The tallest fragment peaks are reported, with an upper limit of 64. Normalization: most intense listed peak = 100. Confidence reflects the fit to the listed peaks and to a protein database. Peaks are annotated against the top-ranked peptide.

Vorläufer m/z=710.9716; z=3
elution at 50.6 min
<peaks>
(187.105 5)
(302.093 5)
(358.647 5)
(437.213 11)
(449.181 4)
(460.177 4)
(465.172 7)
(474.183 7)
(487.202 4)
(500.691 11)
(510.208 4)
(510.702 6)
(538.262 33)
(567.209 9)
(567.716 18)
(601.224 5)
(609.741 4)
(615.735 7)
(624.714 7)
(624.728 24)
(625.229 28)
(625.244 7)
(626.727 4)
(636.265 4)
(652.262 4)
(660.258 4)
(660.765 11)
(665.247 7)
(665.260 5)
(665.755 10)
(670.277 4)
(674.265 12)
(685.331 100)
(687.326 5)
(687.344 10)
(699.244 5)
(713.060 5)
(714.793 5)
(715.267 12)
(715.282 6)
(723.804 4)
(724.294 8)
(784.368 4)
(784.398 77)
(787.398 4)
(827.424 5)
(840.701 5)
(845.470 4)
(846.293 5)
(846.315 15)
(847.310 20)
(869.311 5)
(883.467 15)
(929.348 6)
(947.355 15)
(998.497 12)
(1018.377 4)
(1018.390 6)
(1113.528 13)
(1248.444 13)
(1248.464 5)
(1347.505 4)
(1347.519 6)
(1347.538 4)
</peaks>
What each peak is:
| m/z | ion |
|---|---|
| 685.331 | y_5 |
| 784.398 | y_6 |
| 538.262 | y_4 |
| 625.229 | b_11 2+ M+1 |
| 624.728 | b_11 2+ |
| 883.467 | y_7 |
| 947.355 | b_8 |
| 846.315 | b_7 |
| 1248.444 | b_11 |
| 1113.528 | y_9 |
| 674.265 | b_12 2+ |
| 715.267 | b_6 |
| 998.497 | y_8 |
| 500.691 | b_9-H2O 2+ |
| 437.213 | y_3 |
| 567.209 | b_10 2+ |
| 465.172 | b_8-H2O 2+ |
| 474.183 | b_8 2+ |
| 1347.519 | b_12 |
| 929.348 | b_8-H2O |
| 1018.390 | b_9 |
| 714.793 | b_13-H2O 2+ |
| 665.260 | b_12-H2O 2+ |
| 723.804 | b_13 2+ |
Peptide candidates:
1) FHDGEEMTADDVVFTFDR, probability 0.99
Theoretical neutral mass: 2129.9000 Da | Share of listed intensity explained: 65% | Bond coverage: 10 of 17 | Protein's organism: Candidatus Lokiarchaeum | Neutral mass: 2129.893 Da | Residues whose order the peaks leave open: F1-E6, F16-R18

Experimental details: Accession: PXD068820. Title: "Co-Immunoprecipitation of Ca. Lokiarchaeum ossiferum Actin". Sample origin: Candidatus Lokiarchaeum ossiferum. The sample: material: formaldehyde-crosslinked cell lysate; treatment: anti-Lokiactin antibody pull-down; extract: immunoprecipitation, on-bead digest. The protein sample was treated with trypsin for digestion. Data were collected on timsTOF HT.